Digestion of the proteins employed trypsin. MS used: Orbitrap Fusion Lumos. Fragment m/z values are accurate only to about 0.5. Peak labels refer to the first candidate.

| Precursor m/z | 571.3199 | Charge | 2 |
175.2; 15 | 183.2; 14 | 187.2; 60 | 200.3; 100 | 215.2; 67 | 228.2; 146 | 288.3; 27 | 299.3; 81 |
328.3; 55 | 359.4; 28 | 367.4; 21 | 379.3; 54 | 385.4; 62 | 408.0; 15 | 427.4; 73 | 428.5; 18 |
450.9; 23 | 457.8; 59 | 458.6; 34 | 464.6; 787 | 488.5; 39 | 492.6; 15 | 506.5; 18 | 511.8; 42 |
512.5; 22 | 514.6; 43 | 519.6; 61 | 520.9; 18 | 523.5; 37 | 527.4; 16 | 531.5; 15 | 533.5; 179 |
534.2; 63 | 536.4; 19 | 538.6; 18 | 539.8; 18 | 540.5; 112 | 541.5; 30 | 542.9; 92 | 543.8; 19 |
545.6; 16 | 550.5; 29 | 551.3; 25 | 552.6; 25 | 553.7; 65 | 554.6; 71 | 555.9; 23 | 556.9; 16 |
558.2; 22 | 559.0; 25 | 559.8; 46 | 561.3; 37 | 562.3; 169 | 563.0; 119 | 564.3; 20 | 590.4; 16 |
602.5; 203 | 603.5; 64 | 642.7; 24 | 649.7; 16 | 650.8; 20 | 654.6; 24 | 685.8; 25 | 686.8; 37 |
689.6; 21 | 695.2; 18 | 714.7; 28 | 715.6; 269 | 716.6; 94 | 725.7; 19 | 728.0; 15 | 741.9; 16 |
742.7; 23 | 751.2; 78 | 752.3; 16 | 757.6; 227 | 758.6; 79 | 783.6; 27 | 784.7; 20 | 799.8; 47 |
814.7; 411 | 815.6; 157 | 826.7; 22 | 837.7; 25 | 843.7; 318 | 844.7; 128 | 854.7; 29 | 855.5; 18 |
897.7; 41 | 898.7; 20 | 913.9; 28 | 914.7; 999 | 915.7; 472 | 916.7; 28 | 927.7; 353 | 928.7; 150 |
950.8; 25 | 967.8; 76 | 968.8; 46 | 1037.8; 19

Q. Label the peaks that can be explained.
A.
mz,ion
200.3,a2
228.2,b2
288.3,y2
299.3,b3
359.4,y3
427.4,b4
428.5,b4 isotope
488.5,y4
523.5,b5-NH3
540.5,b5
541.5,b5 isotope
562.3,parent-H2O^2
602.5,y5
603.5,y5 isotope
654.6,b6
715.6,y6
716.6,y6 isotope
783.6,b7
843.7,y7
844.7,y7 isotope
854.7,b8
855.5,b8 isotope
897.7,y8-NH3
898.7,y8-NH3 isotope
914.7,y8
915.7,y8 isotope
950.8,b9-NH3
967.8,b9
968.8,b9 isotope

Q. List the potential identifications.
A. NIAQINEAIR (99%)

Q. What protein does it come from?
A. PROP1-like PPR domain-containing protein (SELMODRAFT_409004, D8R951), residues 78 to 87; the same sequence is also encoded elsewhere (other genes: 1).

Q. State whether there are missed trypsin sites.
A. Zero missed sites.

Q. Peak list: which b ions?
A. b2, b3, b4, b5, b6, b7, b8 and b9.